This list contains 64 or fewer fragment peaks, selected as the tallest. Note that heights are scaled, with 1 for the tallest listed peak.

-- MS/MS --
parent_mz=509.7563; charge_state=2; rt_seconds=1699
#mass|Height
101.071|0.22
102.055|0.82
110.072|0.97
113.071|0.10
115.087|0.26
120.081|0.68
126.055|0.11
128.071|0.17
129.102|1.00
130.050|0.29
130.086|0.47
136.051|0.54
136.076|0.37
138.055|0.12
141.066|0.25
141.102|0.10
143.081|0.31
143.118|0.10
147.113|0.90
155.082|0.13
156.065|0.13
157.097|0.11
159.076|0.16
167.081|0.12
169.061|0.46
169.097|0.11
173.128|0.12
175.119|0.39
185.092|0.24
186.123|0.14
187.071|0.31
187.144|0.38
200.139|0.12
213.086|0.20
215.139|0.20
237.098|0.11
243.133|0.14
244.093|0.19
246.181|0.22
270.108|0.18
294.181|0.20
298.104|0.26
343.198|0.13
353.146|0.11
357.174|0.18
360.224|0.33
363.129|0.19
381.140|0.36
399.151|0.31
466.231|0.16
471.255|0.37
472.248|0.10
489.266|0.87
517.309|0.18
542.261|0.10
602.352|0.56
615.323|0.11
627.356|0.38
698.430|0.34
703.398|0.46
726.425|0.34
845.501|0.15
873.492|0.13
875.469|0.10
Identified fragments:
ion	m/z
y1	147.11
y2	246.18
y3	360.22
y4	489.27
y5	602.35
y6	703.40
b2	187.07
y1-H2O	129.10
y1-NH3	130.09
y3-NH3	343.20
y4-H2O	471.26
b2-H2O	169.06
b3-H2O	298.10
b4-H2O	399.15
a1	102.06
a2	159.08
int(LEN)	357.17
Call: EGETLENVK [0.99]
Modified residues: none | Calculated mass: 1017.4979 Da | Mass error: +0.2 ppm | Matched intensity: 43% | Cleavages seen: 7 of 8 | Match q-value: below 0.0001

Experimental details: Source species: Drosophila melanogaster. Enzyme: trypsin. How were the spectra acquired? On Q Exactive, using HCD.